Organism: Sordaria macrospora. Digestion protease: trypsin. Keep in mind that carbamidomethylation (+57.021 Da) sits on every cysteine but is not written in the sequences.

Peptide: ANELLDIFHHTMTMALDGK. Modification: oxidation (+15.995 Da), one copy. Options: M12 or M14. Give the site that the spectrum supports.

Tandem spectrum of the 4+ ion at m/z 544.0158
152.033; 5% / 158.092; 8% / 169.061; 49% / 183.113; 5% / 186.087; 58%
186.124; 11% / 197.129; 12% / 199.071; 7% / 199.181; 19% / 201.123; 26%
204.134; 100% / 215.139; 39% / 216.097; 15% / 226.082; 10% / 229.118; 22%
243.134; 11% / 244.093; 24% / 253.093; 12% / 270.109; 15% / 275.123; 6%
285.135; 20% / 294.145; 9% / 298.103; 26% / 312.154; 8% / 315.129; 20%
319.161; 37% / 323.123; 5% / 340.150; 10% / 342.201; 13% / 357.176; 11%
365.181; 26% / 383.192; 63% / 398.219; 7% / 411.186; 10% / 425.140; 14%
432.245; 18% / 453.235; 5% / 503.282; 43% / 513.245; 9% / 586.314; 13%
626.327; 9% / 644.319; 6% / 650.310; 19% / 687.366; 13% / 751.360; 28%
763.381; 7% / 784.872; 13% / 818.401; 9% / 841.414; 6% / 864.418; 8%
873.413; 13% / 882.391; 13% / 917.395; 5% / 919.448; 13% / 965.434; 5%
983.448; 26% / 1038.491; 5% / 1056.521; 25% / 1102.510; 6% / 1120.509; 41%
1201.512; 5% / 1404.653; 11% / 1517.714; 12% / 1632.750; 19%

ANELLDIFHHTMTM(+15.99)ALDGK, modified at M14. Fits M14, not M12: y6 at 650.310 and y7 at 751.360.

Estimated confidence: near certain, 99%
Annotation:
- 158.092: a2
- 169.061: b2-17
- 186.087: b2
- 186.124: y2-18
- 201.123: internal LD-28
- 204.134: y2
- 215.139: internal EL-28
- 216.097: internal NE-28
- 226.082: internal NE-18
- 229.118: internal LD
- 243.134: internal EL
- 244.093: internal NE
- 275.123: internal HH
- 285.135: internal FH
- 298.103: b3-17
- 315.129: b3
- 319.161: y3
- 342.201: internal LLD
- 357.176: internal NEL
- 398.219: internal IFH
- 411.186: b4-17
- 432.245: y4
- 503.282: y5
- 513.245: internal DIFH
- 586.314: y6-64
- 650.310: y6
- 687.366: y7-64
- 751.360: y7
- 818.401: y8-64
- 841.414: y15-64(2+)
- 864.418: y15-18(2+)
- 873.413: y15(2+)
- 882.391: y8
- 919.448: b16-17(2+)
- 965.434: y9-18
- 983.448: y9
- 1102.510: y10-18
- 1120.509: y10
- 1404.653: y12
- 1517.714: y13
- 1632.750: y14